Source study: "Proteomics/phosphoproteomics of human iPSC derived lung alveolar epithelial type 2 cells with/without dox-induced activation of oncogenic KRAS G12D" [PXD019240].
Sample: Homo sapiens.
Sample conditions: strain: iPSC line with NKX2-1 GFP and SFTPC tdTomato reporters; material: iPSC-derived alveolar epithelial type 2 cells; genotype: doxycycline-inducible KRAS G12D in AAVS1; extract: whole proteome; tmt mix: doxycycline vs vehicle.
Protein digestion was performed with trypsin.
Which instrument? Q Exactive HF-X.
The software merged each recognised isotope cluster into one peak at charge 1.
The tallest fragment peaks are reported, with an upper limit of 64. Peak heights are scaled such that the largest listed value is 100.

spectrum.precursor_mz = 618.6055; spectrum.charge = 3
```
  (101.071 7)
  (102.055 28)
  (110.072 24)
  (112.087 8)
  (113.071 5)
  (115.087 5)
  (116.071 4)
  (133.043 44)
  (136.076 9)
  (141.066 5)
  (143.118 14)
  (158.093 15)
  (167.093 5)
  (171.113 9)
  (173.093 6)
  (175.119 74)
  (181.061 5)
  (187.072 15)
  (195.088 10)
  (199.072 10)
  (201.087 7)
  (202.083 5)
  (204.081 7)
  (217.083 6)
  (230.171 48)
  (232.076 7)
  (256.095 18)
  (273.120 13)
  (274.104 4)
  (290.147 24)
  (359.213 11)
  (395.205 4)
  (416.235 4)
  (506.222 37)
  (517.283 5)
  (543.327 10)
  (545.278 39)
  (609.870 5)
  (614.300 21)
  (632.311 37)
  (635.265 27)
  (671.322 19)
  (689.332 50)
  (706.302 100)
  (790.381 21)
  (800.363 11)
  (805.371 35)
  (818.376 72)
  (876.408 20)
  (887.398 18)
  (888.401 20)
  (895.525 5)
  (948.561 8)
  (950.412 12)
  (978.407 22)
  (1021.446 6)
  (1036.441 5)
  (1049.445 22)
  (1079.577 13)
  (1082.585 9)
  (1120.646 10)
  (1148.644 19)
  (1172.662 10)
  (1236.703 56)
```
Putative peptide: [TMT6plex]-EGESGEC[Carbamidomethyl]AVAESEDR
Probability: 99%
Chemical formula: C69[13C]4H117N20[15N]O33S
Precursor mass error: -0.1 ppm
Bonds covered: 13 of 14
Species: Homo sapiens
Fragment ions:
175.119	y1
290.147	y2
506.222	y4
635.265	y5
706.302	y6
805.371	y7
876.408	y8
1036.441	y9
359.213	b1
416.235	b2
545.278	b3
632.311	b4
689.332	b5
818.376	b6
978.407	b7
1049.445	b8
158.093	y1-NH3
273.120	y2-NH3
614.300	b4-H2O
671.322	b5-H2O
800.363	b6-H2O
517.283	a3
790.381	a6
950.412	a7
1021.446	a8
143.118	internal-AV-CO
171.113	internal-AV
173.093	internal-AE-CO
187.072	internal-GE
199.072	internal-ES-H2O
201.087	internal-AE
204.081	internal-C[Carbamidomethyl]A-CO
217.083	internal-ES
232.076	internal-C[Carbamidomethyl]A
256.095	internal-GES-H2O
274.104	internal-GES
102.055	imm. E
112.087	imm. R-NH3
133.043	imm. C(cam)
230.171	tag ion